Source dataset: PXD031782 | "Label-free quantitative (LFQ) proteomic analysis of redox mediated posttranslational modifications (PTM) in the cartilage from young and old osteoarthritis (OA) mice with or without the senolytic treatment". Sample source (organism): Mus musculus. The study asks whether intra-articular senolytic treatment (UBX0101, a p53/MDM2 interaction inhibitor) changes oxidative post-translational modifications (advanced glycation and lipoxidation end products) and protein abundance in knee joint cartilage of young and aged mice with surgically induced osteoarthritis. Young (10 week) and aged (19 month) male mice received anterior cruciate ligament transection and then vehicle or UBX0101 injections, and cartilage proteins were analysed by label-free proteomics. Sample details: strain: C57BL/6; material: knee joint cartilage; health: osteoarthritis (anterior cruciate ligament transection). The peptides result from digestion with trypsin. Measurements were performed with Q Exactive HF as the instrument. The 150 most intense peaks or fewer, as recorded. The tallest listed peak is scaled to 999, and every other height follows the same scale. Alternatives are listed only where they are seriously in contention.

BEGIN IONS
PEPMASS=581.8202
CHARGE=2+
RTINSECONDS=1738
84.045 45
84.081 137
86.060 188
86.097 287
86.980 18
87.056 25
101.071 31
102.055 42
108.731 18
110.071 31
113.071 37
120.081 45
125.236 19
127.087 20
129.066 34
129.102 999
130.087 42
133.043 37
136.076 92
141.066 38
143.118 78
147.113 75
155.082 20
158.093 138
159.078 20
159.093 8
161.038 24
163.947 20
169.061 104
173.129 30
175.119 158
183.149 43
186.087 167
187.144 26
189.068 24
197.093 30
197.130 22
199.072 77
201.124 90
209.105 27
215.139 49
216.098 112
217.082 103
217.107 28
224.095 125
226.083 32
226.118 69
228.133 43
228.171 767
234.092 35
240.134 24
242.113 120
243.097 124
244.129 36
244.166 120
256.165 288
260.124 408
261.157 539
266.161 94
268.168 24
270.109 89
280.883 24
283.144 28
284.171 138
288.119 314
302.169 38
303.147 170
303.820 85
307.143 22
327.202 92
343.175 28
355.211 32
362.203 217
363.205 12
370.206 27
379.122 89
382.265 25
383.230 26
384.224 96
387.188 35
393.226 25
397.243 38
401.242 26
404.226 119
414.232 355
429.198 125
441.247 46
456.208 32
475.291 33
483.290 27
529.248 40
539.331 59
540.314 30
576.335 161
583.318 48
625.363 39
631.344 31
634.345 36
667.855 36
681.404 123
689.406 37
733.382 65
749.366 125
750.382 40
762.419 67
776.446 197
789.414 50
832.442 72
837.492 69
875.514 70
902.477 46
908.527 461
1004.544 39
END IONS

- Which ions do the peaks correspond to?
  84.045 → imm(E-H2O)
84.081 → imm(K-NH3)
86.097 → imm(L/I)
87.056 → imm(N)
102.055 → imm(E)
129.102 → y1-H2O
130.087 → y1-NH3
147.113 → y1
159.078 → b1
244.129 → y2-NH3
260.124 → a2
261.157 → y2
270.109 → b2-H2O
288.119 → b2
302.169 → int SLT
362.203 → y3
363.205 → y3 isotope
387.188 → b3
401.242 → int VSLT
456.208 → b4-H2O
475.291 → y4
576.335 → y5
689.406 → y6
776.446 → y7
875.514 → y8
902.477 → b8
1004.544 → y9

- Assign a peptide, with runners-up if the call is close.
  [+57.0215]-TEVSLTLTNK
Probability: 85%
Other possibilities: none found

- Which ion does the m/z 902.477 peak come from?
  m/z 902.477 is labelled b8, which refers to the first 8 residues (TEVSLTLT), charge 1+.